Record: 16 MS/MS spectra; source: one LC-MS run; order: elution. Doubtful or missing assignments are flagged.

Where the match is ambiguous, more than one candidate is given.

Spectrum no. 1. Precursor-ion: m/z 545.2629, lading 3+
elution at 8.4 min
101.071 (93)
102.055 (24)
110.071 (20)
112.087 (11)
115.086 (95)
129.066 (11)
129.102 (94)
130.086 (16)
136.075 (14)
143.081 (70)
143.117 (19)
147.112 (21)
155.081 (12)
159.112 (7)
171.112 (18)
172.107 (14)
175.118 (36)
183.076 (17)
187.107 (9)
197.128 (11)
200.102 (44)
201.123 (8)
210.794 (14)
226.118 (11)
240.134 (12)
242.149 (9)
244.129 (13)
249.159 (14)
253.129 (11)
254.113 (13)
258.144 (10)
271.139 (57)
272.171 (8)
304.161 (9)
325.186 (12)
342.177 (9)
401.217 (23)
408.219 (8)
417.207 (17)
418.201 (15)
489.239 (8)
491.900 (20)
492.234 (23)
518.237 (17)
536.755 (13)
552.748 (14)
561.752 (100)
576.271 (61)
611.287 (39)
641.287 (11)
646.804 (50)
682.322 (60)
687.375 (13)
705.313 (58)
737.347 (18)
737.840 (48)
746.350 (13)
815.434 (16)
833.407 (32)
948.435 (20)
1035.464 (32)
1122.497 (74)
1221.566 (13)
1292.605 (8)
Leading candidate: AAQAAVSSDKESANER (prob. 0.99)
Assignments:
101.071  Imm-Q
102.055  Imm-E
112.087  Imm-R-NH3
115.086  a2
143.081  b2
143.117  int(AV-CO)
159.112  int(VS-CO)
171.112  int(AV)
172.107  int(AQ-CO)
175.118  y1
187.107  int(VS)
200.102  int(AQ)
240.134  int(KE-H2O)
242.149  int(AAV)
244.129  int(DK)
253.129  b3-H2O
254.113  b3-NH3
258.144  int(KE)
271.139  b3
304.161  y2
342.177  b4
417.207  y7 2+
418.201  y3
489.239  y4
518.237  y9 2+
552.748  y10-H2O 2+
561.752  y10 2+
576.271  y5
611.287  y11 2+
646.804  y12 2+
682.322  y13 2+
705.313  y6
737.347  y14-H2O 2+
737.840  y14-NH3 2+
746.350  y14 2+
833.407  y7
948.435  y8
1035.464  y9
1122.497  y10
1221.566  y11
1292.605  y12

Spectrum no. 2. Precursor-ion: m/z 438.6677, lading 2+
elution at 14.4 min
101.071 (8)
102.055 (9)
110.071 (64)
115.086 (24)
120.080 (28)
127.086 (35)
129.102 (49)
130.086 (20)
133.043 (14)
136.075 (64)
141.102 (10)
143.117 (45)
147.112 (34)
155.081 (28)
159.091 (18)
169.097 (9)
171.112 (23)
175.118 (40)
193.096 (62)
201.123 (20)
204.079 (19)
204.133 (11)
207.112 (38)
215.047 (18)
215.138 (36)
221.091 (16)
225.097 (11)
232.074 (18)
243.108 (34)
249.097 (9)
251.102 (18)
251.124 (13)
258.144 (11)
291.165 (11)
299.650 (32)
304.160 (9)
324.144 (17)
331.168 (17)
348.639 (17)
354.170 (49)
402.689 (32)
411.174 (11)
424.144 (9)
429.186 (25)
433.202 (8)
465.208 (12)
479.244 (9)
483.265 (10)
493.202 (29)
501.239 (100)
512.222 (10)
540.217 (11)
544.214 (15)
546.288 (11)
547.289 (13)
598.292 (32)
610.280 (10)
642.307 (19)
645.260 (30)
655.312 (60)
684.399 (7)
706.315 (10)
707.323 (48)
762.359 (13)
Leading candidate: AC[+57.0215]TDWHS (prob. 0.65) / other (prob. 0.35)
Assignments:
110.071  Imm-H
133.043  Imm-C(cam)
159.091  Imm-W
204.079  a2
225.097  y2-H2O
232.074  b2
243.108  y2
411.174  y3-H2O
429.186  y3
544.214  y4
645.260  y5

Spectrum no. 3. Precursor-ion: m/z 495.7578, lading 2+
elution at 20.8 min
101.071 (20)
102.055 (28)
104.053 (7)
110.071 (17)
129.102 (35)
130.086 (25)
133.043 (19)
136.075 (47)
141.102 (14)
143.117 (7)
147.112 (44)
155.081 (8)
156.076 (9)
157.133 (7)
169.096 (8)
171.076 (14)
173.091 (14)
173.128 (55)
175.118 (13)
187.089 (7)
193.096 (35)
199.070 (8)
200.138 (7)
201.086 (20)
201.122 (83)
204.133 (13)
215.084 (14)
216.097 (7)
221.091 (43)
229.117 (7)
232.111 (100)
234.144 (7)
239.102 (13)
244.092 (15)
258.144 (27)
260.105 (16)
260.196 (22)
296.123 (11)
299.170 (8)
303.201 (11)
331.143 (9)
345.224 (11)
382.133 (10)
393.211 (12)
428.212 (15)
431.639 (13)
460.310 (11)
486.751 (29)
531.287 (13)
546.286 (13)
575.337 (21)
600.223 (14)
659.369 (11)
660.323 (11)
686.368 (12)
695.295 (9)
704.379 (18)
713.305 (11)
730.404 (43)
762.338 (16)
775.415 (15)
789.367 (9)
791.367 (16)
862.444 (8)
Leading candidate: C[+57.0215]VAINEVGK with an M+1 precursor (prob. 0.99)
Assignments:
102.055  Imm-E
129.102  y1-H2O
130.086  y1-NH3
133.043  a1
147.112  y1
204.133  y2
232.111  a2
260.105  b2
299.170  int(AIN)
303.201  y3
331.143  b3
428.212  int(AINE)
546.286  y5
659.369  y6
730.404  y7

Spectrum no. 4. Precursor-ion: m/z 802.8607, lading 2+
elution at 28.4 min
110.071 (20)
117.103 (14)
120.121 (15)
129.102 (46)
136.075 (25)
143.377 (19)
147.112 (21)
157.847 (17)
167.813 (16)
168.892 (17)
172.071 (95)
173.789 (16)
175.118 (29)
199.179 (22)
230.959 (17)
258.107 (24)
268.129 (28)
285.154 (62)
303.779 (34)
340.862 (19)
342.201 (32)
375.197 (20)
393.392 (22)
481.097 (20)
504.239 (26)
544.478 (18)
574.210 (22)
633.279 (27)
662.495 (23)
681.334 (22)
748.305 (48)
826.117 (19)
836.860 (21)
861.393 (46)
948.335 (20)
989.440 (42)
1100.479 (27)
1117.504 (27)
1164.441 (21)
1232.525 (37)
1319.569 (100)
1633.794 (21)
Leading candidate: NGLSDQQIDEEAER with an M+1 precursor (prob. 0.99)
Assignments:
172.071  b2
175.118  y1
268.129  b3-NH3
285.154  b3
375.197  y3
504.239  y4
633.279  y5
748.305  y6
861.393  y7
989.440  y8
1100.479  b10
1117.504  y9
1232.525  y10
1319.569  y11

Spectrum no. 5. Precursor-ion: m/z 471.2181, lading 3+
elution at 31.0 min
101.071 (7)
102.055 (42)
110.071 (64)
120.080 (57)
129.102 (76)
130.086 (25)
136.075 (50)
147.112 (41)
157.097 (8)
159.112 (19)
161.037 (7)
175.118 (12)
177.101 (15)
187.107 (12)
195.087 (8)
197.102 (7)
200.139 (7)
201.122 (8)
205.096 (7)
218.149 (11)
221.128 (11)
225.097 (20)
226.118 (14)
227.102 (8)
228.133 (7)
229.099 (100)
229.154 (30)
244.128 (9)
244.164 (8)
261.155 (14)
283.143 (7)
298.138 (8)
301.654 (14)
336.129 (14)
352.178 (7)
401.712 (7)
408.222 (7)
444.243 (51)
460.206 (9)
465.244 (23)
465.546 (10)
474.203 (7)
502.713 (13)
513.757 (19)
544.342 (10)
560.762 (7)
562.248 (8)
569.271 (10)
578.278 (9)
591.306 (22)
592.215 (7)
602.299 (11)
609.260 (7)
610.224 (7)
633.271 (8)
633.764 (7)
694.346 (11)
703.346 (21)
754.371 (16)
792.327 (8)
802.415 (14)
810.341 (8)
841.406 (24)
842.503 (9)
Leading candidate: C[+39.9949]LESHVTHGFNK (prob. 0.75) / other (prob. 0.25)
Assignments:
102.055  Imm-E
110.071  Imm-H
120.080  Imm-F
129.102  y1-H2O
130.086  y1-NH3
147.112  y1
177.101  int(GF-CO)
195.087  int(HG)
197.102  int(SH-CO)
201.122  int(VT)
205.096  int(GF)
225.097  int(SH)
229.099  a2
244.128  y2-NH3
261.155  y2
301.654  y5 2+
352.178  y6 2+
401.712  y7 2+
408.222  y3
465.244  y4
465.546  prec-NH3 3+
474.203  b8 2+
502.713  b9 2+
513.757  y9 2+
569.271  y10-H2O 2+
578.278  y10 2+
592.215  b5-H2O
602.299  y5
610.224  b5
633.271  b11 2+
703.346  y6
792.327  b7-H2O
802.415  y7
810.341  b7

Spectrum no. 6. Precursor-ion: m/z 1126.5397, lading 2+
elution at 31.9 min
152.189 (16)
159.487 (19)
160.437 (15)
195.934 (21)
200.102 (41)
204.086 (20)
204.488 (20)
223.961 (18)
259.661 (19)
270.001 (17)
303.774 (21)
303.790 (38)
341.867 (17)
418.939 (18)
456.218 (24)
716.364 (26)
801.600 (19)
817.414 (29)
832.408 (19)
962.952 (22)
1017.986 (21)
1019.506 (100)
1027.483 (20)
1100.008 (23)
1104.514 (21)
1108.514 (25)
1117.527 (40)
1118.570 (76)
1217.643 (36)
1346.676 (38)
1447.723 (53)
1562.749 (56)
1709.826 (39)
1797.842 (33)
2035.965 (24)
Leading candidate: AQQGASFDTEVVTTTHTTTTR (prob. 0.99)
Assignments:
200.102  b2
456.218  b5
716.364  y6
817.414  y7
962.952  y18 2+
1017.986  y19-H2O 2+
1019.506  y9
1117.527  prec-H2O 2+
1118.570  y10
1217.643  y11
1346.676  y12
1447.723  y13
1562.749  y14
1709.826  y15
2035.965  y19-NH3

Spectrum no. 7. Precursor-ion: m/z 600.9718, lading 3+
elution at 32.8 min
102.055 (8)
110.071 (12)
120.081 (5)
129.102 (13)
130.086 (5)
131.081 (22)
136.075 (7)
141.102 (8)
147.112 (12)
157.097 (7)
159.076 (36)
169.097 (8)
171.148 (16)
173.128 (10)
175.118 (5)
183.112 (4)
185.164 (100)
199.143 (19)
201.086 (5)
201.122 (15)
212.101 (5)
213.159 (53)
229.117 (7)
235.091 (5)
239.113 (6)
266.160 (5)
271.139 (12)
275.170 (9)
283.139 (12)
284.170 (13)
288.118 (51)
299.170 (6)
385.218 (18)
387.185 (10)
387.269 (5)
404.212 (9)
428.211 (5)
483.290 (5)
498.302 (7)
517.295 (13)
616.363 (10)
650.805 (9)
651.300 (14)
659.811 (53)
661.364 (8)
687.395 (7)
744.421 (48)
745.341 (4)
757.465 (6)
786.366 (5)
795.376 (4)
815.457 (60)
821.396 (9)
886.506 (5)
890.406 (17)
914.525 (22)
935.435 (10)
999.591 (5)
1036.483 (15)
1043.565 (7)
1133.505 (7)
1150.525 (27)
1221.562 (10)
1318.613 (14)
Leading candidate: LVVGNPANTNC[+57.0215]YITHK (prob. 0.99)
Assignments:
110.071  Imm-H
129.102  y1-H2O
130.086  y1-NH3
136.075  Imm-Y
141.102  int(PA-CO)
147.112  y1
157.097  int(VG)
169.097  int(PA)
171.148  int(VV-CO)
185.164  a2
199.143  int(VV)
212.101  int(NP)
213.159  b2
239.113  int(TH)
266.160  y2-H2O
271.139  int(VGN)
283.139  int(NPA)
284.170  y2
385.218  y3
483.290  b5
498.302  y4
650.805  y11-H2O 2+
651.300  y11-NH3 2+
659.811  y11 2+
661.364  y5
745.341  y13 2+
786.366  y14-NH3 2+
821.396  y6
935.435  y7
1036.483  y8
1133.505  y9-NH3
1150.525  y9
1221.562  y10
1318.613  y11

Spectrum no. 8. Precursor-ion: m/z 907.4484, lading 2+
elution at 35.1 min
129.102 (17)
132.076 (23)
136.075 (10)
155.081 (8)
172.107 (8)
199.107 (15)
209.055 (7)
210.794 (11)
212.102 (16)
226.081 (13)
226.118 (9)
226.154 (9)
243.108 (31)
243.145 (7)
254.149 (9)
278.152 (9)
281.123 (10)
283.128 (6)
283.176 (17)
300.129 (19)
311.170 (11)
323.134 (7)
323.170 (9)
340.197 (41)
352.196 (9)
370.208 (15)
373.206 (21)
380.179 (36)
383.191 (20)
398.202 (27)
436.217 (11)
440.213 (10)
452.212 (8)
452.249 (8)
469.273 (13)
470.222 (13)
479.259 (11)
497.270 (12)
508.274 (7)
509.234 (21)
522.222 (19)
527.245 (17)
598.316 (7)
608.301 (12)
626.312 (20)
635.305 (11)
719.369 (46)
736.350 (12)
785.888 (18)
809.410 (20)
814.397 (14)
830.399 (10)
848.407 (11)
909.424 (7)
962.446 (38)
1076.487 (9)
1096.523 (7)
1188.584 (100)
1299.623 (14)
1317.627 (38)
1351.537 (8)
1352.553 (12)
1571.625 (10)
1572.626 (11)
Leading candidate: VSGPGVEPSGVEPNKPTY (prob. 0.99)
Assignments:
136.075  Imm-Y
212.102  int(GPG)
226.118  b3-H2O
254.149  int(PGV)
283.128  y2
311.170  int(GPGV)
323.170  b4-H2O
340.197  int(PNK)
370.208  a5
380.179  y3
383.191  int(PGVE)
398.202  b5
440.213  int(VEPN)
469.273  a6
470.222  int(PSGVE)
479.259  b6-H2O
497.270  b6
508.274  y4
598.316  a7
608.301  b7-H2O
626.312  b7
719.369  y6
785.888  y15 2+
814.397  y16 2+
830.399  y7-H2O
848.407  y7
1188.584  y11
1299.623  y12-H2O
1317.627  y12

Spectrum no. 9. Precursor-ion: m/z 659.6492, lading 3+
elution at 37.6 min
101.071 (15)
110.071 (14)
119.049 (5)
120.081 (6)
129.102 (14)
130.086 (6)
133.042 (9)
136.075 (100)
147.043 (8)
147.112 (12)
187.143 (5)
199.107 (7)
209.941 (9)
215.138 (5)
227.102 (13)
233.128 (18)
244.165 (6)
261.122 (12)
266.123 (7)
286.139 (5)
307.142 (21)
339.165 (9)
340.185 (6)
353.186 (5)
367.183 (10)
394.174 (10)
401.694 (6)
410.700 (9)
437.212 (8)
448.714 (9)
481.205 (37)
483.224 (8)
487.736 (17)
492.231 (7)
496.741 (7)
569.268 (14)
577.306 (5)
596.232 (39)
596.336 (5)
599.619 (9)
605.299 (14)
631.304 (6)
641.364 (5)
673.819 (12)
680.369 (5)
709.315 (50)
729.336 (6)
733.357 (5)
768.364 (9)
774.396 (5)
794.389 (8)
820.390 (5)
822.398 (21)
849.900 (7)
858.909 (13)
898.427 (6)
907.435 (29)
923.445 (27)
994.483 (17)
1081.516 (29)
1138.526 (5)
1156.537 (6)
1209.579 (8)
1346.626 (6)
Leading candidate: YPELQHQSATLLDSSC[+57.0215]K (prob. 0.75) / other (prob. 0.25)
Assignments:
101.071  Imm-Q
110.071  Imm-H
129.102  y1-H2O
130.086  y1-NH3
133.042  Imm-C(cam)
136.075  Imm-Y
147.112  y1
187.143  int(TL-CO)
199.107  int(PE-CO)
215.138  int(TL)
227.102  int(PE)
233.128  a2
261.122  b2
266.123  int(QH)
307.142  y2
340.185  int(PEL)
394.174  y3
448.714  b7 2+
481.205  y4
483.224  b8-H2O 2+
492.231  b8 2+
569.268  b10-H2O 2+
596.232  y5
605.299  int(PELQH)
631.304  b5
673.819  y12 2+
709.315  y6
729.336  y13-NH3 2+
733.357  int(PELQHQ)
768.364  b6
794.389  y14 2+
822.398  y7
849.900  y15-H2O 2+
858.909  y15 2+
898.427  y16-H2O 2+
907.435  y16 2+
923.445  y8
994.483  y9
1081.516  y10
1209.579  y11
1346.626  y12

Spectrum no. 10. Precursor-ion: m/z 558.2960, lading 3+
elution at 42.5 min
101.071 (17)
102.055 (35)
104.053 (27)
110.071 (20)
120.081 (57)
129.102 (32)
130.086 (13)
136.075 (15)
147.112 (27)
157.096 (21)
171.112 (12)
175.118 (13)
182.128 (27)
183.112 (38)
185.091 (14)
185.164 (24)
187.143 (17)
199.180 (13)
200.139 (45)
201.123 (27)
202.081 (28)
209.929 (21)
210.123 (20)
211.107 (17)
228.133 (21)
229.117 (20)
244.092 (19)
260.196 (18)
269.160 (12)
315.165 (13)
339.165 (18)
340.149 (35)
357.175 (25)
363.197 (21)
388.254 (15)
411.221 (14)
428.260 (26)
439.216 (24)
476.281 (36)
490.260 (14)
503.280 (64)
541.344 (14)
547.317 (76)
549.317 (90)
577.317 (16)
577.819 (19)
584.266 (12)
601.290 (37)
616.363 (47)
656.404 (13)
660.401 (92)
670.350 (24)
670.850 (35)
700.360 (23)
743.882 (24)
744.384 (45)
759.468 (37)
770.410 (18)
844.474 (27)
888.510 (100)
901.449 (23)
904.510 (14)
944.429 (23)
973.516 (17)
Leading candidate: SKADAQVEDLLN[+0.9840]QLK (prob. 0.95)
Assignments:
101.071  Imm-Q
102.055  Imm-E
129.102  y1-H2O
130.086  y1-NH3
147.112  y1
260.196  y2
269.160  b3-H2O
388.254  y3
503.280  y4
584.266  b6-NH3
601.290  b6
616.363  y5
700.360  b7
844.474  y7
944.429  b9
973.516  y8

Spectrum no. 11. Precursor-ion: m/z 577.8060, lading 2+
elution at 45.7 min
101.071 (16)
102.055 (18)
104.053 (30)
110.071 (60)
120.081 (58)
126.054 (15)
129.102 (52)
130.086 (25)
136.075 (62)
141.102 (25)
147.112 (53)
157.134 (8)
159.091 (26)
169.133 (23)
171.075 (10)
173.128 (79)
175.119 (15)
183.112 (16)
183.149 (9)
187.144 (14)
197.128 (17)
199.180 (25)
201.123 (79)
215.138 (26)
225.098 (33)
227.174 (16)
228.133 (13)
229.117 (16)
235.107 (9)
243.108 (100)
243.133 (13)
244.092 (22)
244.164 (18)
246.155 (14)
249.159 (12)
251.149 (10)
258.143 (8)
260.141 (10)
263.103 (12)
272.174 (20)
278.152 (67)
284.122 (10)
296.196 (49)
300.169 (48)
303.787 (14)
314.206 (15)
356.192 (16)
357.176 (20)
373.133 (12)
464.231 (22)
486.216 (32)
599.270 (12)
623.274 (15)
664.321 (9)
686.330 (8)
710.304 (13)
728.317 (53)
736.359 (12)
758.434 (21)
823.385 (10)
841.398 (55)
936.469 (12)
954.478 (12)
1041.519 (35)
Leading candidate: ISILENEIHS (prob. 0.99)
Assignments:
102.055  Imm-E
110.071  Imm-H
173.128  a2
183.112  b2-H2O
201.123  b2
225.098  y2-H2O
243.108  y2
296.196  b3-H2O
314.206  b3
356.192  y3
357.176  int(LEN)
373.133  int(ENE)
486.216  int(LENE)
599.270  y5
710.304  y6-H2O
728.317  y6
823.385  y7-H2O
841.398  y7
936.469  y8-H2O
954.478  y8
1041.519  y9

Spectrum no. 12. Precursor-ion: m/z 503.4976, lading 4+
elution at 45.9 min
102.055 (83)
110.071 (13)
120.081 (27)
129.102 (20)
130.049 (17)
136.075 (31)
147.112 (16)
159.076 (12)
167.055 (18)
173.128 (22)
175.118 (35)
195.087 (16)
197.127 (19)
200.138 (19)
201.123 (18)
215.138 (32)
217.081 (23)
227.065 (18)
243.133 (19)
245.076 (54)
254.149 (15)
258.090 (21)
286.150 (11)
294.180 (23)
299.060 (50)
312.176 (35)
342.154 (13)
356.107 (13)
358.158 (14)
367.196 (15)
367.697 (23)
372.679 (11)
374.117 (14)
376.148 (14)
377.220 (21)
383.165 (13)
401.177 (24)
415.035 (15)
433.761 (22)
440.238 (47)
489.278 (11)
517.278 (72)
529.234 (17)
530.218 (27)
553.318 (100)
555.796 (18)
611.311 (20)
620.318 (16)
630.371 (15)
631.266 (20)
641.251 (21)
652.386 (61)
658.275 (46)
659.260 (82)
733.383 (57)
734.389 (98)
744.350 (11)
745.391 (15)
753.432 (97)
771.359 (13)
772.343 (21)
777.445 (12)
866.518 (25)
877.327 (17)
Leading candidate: ERN[+0.9840]EELEDELTVLQHR (prob. 0.98)
Assignments:
102.055  a1
110.071  Imm-H
173.128  int(TV-CO)
175.118  y1
197.127  int(LT-H2O)
201.123  int(TV)
215.138  int(LT)
217.081  int(N[+0.9840]E-CO)
227.065  int(N[+0.9840]E-H2O)
243.133  int(EL)
245.076  int(N[+0.9840]E)
286.150  b2
312.176  y2
356.107  int(N[+0.9840]EE-H2O)
358.158  int(LED)
374.117  int(N[+0.9840]EE)
377.220  y6 2+
383.165  b3-H2O
401.177  b3
433.761  y7 2+
440.238  y3
489.278  y8-H2O 2+
530.218  b4
553.318  y4
555.796  y9 2+
611.311  y10-H2O 2+
620.318  y10 2+
631.266  a5
641.251  b5-H2O
652.386  y5
659.260  b5
744.350  a6
753.432  y6
772.343  b6
866.518  y7

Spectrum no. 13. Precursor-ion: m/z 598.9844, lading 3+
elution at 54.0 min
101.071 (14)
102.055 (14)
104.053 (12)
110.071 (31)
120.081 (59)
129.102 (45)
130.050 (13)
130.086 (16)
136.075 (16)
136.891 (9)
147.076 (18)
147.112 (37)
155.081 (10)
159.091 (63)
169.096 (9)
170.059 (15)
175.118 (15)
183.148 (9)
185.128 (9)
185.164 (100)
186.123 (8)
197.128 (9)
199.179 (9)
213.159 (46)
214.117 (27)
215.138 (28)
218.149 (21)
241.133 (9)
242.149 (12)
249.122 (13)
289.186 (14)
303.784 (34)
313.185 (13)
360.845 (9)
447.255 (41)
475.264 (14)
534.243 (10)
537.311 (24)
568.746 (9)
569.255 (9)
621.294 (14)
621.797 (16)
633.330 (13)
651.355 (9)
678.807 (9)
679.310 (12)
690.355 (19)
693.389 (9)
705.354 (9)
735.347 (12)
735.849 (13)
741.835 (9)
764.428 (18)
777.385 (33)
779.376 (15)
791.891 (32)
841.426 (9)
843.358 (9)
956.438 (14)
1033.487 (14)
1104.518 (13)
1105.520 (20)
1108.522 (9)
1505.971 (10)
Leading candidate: LVILDHANDVSE[+14.0157]WAAK (prob. 0.85) / other (prob. 0.15)
Assignments:
110.071  Imm-H
129.102  y1-H2O
130.086  y1-NH3
147.112  y1
159.091  Imm-W
185.164  a2
213.159  b2
218.149  y2
289.186  y3
475.264  y4
621.294  y11 2+
621.797  y11 2+ iso1
678.807  y12 2+
679.310  y12 2+ iso1
705.354  y6
735.347  y13 2+
735.849  y13 2+ iso1
791.891  y14 2+
841.426  y15 2+
1033.487  y9
1104.518  y10

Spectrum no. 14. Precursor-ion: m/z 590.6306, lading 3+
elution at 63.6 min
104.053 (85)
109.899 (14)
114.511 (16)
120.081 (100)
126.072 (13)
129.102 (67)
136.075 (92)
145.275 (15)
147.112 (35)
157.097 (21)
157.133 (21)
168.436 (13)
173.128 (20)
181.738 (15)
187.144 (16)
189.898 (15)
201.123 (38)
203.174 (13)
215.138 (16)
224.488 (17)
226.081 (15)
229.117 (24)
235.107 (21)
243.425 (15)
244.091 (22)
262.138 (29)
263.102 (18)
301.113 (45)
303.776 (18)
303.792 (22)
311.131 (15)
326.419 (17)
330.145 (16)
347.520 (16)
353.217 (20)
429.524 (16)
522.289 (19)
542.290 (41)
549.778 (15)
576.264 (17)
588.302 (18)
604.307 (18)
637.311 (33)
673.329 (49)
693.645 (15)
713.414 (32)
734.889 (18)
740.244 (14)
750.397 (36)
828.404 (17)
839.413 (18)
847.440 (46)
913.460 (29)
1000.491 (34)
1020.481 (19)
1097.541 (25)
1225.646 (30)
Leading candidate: KIDQGMPSYLDFLDK (prob. 0.99)
Assignments:
104.053  Imm-M
120.081  Imm-F
129.102  y1-H2O
136.075  Imm-Y
147.112  y1
201.123  int(ID-CO)
229.117  int(ID)
235.107  int(DF-CO)
244.091  int(DQ)
262.138  y2
263.102  int(DF)
301.113  int(DQG)
522.289  y4
542.290  b5
576.264  int(PSYLD)
637.311  y5
673.329  b6
750.397  y6
913.460  y7
1000.491  y8
1020.481  b9
1097.541  y9

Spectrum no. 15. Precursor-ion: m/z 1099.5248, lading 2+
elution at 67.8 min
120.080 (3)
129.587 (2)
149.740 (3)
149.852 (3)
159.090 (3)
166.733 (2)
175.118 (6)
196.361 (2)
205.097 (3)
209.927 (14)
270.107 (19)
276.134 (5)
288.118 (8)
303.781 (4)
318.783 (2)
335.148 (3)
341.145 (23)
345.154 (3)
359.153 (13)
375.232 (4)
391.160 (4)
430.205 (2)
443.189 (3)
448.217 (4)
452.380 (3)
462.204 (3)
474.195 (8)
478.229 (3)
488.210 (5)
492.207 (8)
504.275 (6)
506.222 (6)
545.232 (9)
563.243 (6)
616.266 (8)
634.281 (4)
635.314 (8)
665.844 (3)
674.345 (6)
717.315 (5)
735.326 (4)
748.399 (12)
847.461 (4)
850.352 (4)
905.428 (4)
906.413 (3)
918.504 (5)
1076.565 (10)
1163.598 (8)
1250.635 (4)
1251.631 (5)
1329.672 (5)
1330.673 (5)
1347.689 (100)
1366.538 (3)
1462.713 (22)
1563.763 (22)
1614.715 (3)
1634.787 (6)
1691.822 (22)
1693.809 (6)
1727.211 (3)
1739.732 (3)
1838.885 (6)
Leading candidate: DATAFGATN[+0.9840]PSSGTAVLMETVR with an M+1 precursor (prob. 0.90)
Assignments:
120.080  Imm-F
175.118  y1
205.097  int(FG)
270.107  b3-H2O
276.134  int(AFG)
288.118  b3
341.145  b4-H2O
359.153  b4
375.232  y3
478.229  a5
488.210  b5-H2O
504.275  y4
506.222  b5
545.232  b6-H2O
563.243  b6
616.266  b7-H2O
634.281  b7
635.314  y5
674.345  y13 2+
717.315  b8-H2O
735.326  b8
748.399  y6
847.461  y7
850.352  b9
918.504  y8
1076.565  y10
1163.598  y11
1250.635  y12
1251.631  y12 iso1
1329.672  y13-H2O
1330.673  y13-NH3
1347.689  y13
1462.713  y14
1563.763  y15
1634.787  y16
1691.822  y17
1838.885  y18

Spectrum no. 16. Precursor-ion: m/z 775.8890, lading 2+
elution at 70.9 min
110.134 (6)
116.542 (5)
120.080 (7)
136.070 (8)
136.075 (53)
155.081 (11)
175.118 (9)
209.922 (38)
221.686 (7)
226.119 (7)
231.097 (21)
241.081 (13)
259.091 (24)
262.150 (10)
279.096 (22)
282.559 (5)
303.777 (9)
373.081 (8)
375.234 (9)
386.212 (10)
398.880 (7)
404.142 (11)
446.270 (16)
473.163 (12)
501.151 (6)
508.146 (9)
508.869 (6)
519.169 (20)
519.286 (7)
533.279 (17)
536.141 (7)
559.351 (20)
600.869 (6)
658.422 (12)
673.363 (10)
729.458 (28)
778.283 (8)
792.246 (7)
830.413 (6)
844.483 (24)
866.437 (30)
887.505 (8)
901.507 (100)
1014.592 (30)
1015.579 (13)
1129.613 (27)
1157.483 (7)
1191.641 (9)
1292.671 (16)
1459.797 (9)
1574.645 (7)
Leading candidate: TEM[+15.9949]LSADQLAVLSR with an M+1 precursor (prob. 0.40) / TEM[+15.9949]LSADQ[+0.9840]LAVLSR (prob. 0.15) / other (prob. 0.45)
Deamidation and a 13C precursor both add about 1 Da.
Assignments (first sequence):
175.118  y1
231.097  b2
262.150  y2
375.234  y3
658.422  y6
901.507  y8

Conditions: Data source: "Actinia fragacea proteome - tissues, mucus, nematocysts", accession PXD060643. Biological source: Actinia fragacea. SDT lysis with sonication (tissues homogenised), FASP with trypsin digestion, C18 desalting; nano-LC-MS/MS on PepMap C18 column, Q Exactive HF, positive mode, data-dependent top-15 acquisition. Protein digestion was performed with trypsin. Precursors were fragmented using HCD; instrument: Q Exactive HF.